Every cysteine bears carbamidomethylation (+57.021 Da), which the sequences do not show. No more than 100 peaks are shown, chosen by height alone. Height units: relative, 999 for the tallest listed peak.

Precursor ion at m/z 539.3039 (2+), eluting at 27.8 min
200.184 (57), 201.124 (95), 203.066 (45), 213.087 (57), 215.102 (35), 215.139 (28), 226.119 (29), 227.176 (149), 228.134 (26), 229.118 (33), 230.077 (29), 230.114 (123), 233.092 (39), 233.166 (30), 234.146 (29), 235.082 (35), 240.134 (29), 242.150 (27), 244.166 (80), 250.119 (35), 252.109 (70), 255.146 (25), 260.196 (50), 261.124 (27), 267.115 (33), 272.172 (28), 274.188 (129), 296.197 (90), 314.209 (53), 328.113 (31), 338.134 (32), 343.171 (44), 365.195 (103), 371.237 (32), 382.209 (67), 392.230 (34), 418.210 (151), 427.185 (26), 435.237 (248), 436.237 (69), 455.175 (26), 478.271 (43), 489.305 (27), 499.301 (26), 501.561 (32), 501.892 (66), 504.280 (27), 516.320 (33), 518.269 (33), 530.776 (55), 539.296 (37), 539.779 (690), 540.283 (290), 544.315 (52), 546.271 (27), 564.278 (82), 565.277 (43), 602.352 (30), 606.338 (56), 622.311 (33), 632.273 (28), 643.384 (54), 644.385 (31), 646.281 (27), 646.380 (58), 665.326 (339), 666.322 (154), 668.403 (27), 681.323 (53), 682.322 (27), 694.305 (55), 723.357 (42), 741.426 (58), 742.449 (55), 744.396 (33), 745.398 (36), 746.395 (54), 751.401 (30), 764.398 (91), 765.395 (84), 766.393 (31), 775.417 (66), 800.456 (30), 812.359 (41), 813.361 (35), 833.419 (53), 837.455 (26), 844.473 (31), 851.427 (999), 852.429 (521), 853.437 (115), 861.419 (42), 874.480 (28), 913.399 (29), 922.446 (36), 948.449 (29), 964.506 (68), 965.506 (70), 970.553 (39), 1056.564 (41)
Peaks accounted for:
201.124  internal-LS
227.176  b2
261.124  internal-PY
296.197  b3-H2O
314.209  b3
418.210  y3-NH3
435.237  y3
436.237  y3 iso1
546.271  y4-H2O
564.278  y4
565.277  y4 iso1
665.326  y5
764.398  y6
765.395  y6 iso1
766.393  y6 iso2
833.419  y7-H2O
851.427  y7
852.429  y7 iso1
853.437  y7 iso2
964.506  y8
965.506  y8 iso1
Peptide matches: {"LLSVTEPYR": "99%"}
Calculated monoisotopic mass: 1076.5866 Da | Precursor error: +6.2 ppm | Explained intensity: 44% | Bond coverage: 6 of 8 | Observed mass: 1076.593 Da | Residues the ladder does not order: P7-R9

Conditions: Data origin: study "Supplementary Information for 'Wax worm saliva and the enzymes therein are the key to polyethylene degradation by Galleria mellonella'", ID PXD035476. This sample is of Galleria mellonella origin. Recorded for this sample: material: saliva; time: larva; medium: beeswax. The enzyme used for digestion was trypsin. Analysis was carried out on Q Exactive HF.